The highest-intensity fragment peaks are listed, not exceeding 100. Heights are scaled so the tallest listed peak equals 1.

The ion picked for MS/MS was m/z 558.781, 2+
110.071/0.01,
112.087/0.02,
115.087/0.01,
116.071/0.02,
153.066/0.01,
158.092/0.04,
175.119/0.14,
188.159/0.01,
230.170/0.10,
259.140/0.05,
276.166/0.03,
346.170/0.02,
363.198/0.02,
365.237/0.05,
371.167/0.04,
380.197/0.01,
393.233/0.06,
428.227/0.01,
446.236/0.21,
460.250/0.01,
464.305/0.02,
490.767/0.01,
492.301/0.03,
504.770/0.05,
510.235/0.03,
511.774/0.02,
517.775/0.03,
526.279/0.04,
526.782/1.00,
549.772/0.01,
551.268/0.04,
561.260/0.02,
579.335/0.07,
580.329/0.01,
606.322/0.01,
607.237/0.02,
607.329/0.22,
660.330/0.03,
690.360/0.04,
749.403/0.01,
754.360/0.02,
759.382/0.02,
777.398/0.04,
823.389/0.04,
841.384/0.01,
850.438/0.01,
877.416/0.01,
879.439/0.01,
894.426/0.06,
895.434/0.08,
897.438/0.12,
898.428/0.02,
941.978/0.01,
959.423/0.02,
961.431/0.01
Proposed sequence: [+229.1629]-YVDM[+15.9949]STR
How sure: very strong, 99%
Close rivals: none
Mods: a TMT 6/10/11-plex tag on the N-terminus and oxidation on M4; Elemental formula: C44[13C]4H78N11[15N]O16S; Matched intensity: 75%; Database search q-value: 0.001; Protein: ATP synthase peripheral stalk subunit OSCP, mitochondrial (ATP5O, A0A8V0Y9X9); Protein positions: 219-225; Organism: Gallus gallus; Observed mass: 1115.547 Da
Matched peaks: 175.119 -> y1 +R; 276.166 -> y2 +T; 363.198 -> y3 +S; 510.235 -> y4 +M[+15.9949]; 393.233 -> b1 +[+229.1629]-Y; 492.301 -> b2 +V; 607.329 -> b3 +D; 754.360 -> b4 +M[+15.9949]; 158.092 -> y1-NH3; 259.140 -> y2-NH3; 346.170 -> y3-NH3; 446.236 -> y4-CH4SO; 561.260 -> y5-CH4SO; 660.330 -> y6-CH4SO; 690.360 -> b4-CH4SO; 777.398 -> b5-CH4SO; 823.389 -> b5-H2O; 365.237 -> a1; 464.305 -> a2; 579.335 -> a3; 526.782 -> prec-CH4SO++; 549.772 -> prec-H2O++; 112.087 -> imm R-NH3; 230.170 -> cleaved tag

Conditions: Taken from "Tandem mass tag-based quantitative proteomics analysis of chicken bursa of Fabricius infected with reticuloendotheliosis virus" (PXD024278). Sample: Gallus gallus. The sample: strain: specific-pathogen-free chicken; material: bursa of Fabricius; fraction: 8. Cleavage enzyme: trypsin. These are HCD spectra acquired on Q Exactive Plus.